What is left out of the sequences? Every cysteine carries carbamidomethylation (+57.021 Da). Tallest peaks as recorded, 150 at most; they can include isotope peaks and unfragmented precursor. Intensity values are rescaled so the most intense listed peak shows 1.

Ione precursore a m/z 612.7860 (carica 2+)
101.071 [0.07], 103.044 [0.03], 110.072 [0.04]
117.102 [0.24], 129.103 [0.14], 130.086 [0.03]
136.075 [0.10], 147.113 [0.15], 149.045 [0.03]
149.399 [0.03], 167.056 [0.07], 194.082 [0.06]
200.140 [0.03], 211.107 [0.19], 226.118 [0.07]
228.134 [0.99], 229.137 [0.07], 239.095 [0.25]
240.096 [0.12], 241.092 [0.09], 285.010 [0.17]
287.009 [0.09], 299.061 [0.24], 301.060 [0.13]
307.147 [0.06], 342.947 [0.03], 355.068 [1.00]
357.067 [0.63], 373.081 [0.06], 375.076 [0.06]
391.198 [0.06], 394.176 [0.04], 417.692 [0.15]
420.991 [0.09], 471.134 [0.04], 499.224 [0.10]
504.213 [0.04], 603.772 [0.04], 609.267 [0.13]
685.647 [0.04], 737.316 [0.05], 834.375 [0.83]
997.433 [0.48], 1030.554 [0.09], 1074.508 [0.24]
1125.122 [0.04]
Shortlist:
1. VQYPQSQSCK (99%)
Mods: only the fixed ones | Molecular formula: C51H81N15O18S | Error: -2.5 ppm | Matched intensity: 49% | Protein: Cytoplasmic dynein 1 heavy chain 1 (dync1h1, Q2LEK1) | Location: 624-633 | Organism: Danio rerio
Assigned peaks:
| m/z | ion |
|---|---|
| 101.071 | immonium Q |
| 129.103 | y1-H2O |
| 130.086 | y1-NH3 |
| 136.075 | immonium Y |
| 147.113 | y1 |
| 200.140 | a2 |
| 211.107 | b2-NH3 |
| 226.118 | internal PQ |
| 228.134 | b2 |
| 229.137 | b2 13C |
| 307.147 | y2 |
| 391.198 | b3 |
| 394.176 | y3 |
| 417.692 | y7²⁺ |
| 499.224 | y8²⁺ |
| 609.267 | y5 |
| 737.316 | y6 |
| 834.375 | y7 |
| 997.433 | y8 |

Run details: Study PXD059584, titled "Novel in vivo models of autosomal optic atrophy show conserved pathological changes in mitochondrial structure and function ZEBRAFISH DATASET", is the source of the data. Sample from Danio rerio. Digestion enzyme: trypsin. MS/MS acquired on Q Exactive. Multiply charged fragments may be listed at their singly charged m/z, since the data were charge-deconvoluted.